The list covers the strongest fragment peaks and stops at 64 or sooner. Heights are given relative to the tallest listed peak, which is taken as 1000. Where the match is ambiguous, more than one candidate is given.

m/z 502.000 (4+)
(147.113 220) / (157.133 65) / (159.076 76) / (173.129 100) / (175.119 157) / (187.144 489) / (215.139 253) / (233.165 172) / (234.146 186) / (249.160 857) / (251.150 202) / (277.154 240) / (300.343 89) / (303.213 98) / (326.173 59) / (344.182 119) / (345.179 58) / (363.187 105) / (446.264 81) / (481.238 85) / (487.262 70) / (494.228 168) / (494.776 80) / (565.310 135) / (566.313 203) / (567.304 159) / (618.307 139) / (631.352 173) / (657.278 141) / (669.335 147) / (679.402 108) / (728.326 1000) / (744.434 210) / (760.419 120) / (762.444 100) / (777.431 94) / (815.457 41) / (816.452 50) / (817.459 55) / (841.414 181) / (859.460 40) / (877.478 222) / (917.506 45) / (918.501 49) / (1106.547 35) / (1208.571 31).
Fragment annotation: 147.11: y1 +K, 777.43: y6, 1106.55: y9 +DDV, 618.31: y10++ +E, 215.14: b2 +TL, 344.18: b3 +E, 631.35: y5-NH3, 859.46: y7-NH3, 487.26: y8-H2O++, 326.17: b3-H2O, 187.14: a2
Leading candidate: TLEPDLTEDDVENKKMK (0.90)
Modifications: none; Molecular formula: C84H141N21O33S; Calculated monoisotopic mass: 2003.9721 Da; Matched intensity: 23%; From protein: Transcriptional repressor p66 alpha (Gatad2a, Q8CHY6); Species: Mus musculus; Observed mass: 2003.971 Da
Probable second peptide in the scan: YLAYMESK (2+), giving 234.15: y2, 277.15: b2, 363.19: y3, 494.23: y4, 728.33: y6, 841.41: y7

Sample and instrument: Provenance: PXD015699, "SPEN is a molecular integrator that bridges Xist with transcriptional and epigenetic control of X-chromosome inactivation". Sampled organism(s): Mus musculus. Sample details: material: nuclear extract; extract: GFP-trap immunoprecipitate. The digest was prepared with trypsin. The peptide ions were fragmented by HCD; the mass spectrometer was Q Exactive HF-X.